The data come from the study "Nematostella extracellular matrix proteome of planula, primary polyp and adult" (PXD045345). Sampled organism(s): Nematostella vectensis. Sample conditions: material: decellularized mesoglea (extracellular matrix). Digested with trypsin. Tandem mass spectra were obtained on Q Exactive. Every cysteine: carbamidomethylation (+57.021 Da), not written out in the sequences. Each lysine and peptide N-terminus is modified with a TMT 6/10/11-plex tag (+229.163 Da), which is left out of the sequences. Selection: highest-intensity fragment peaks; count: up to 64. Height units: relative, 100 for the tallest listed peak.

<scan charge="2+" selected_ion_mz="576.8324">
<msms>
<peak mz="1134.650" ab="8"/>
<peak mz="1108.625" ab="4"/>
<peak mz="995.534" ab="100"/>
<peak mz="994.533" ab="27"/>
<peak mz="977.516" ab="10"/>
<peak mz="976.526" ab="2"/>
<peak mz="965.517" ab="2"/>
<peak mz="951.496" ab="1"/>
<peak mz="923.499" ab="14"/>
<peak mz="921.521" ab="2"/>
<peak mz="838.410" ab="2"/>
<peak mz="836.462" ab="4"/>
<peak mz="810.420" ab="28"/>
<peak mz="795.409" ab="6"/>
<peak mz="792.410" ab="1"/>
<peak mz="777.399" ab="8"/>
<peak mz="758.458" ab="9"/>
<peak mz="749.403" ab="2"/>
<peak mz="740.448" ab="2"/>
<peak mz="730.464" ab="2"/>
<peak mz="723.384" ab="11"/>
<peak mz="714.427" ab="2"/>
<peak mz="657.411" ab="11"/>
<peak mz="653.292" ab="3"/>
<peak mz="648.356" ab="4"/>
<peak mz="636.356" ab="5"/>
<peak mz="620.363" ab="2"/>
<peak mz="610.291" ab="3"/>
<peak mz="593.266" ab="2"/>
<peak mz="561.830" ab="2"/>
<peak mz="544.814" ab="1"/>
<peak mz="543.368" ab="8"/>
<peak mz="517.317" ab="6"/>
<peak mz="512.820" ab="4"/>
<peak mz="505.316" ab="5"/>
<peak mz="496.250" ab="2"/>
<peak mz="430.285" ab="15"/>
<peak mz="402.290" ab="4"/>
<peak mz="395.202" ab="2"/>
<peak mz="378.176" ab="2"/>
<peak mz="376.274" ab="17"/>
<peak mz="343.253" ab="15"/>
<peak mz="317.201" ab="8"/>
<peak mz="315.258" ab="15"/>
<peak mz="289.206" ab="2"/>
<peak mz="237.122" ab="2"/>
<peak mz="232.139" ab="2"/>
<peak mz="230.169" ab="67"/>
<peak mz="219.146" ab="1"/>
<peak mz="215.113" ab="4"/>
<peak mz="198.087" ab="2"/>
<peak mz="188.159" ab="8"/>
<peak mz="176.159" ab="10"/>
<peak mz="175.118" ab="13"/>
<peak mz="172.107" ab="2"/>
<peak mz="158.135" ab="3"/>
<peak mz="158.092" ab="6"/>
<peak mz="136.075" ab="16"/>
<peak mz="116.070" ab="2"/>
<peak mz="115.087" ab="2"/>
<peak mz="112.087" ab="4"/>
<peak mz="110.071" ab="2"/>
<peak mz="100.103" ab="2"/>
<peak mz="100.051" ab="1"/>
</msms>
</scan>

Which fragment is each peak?
230.169 → intact tag
136.075 → immonium Y
430.285 → b2
175.118 → y1
657.411 → b4
758.458 → b5
543.368 → b3
317.201 → b1
158.092 → y1-NH3
402.290 → a2
215.113 → y2-NH3
112.087 → immonium R-NH3
836.462 → y7
610.291 → y5
730.464 → a5
740.448 → b5-H2O
378.176 → y3-NH3
395.202 → y3
289.206 → a1
921.521 → b6
593.266 → y5-NH3
232.139 → y2
496.250 → y4

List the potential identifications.
SIINTYGR, 99%

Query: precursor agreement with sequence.
From the calculated m/z, 576.8324, an error of +0.1 ppm follows.

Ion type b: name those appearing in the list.
b1, b2, b3, b4, b5 and b6.

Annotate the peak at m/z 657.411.
m/z 657.411, ion b4, the first 4 residues (SIIN), charge 1+.